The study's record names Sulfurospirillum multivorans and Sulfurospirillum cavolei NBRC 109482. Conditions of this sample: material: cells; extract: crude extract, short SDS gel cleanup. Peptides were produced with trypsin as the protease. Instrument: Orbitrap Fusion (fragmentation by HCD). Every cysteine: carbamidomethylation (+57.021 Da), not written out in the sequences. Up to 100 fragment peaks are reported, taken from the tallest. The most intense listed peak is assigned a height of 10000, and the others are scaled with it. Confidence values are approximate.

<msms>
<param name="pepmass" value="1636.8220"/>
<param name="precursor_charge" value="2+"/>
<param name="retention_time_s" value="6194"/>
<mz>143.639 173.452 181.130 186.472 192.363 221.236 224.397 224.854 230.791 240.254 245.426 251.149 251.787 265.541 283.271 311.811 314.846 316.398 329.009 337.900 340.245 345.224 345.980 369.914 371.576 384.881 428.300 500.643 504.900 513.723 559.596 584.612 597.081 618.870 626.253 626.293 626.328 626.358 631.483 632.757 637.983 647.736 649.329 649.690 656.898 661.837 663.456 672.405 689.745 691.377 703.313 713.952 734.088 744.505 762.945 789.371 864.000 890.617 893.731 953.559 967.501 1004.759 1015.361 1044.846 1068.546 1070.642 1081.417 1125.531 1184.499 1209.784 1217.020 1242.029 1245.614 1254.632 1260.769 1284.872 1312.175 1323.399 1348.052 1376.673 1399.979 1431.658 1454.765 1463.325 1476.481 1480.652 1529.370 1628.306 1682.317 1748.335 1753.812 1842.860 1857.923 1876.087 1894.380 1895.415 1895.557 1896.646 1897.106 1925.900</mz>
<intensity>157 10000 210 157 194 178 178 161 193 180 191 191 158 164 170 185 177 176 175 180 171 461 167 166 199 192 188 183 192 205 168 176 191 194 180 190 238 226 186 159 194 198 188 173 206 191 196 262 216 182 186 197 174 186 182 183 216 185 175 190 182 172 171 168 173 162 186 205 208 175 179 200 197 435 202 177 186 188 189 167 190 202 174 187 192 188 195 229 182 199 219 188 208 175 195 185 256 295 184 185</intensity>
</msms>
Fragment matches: 345.224 -> y3+, 672.405 -> y6+, 1254.632 -> y22++, 1245.614 -> b11+, 1628.306 -> parent-NH3++
Call: STYLVSNPHFVACSVAAYLELYDVIDGIR
Confidence: toss-up
Measured neutral mass: 3271.629 Da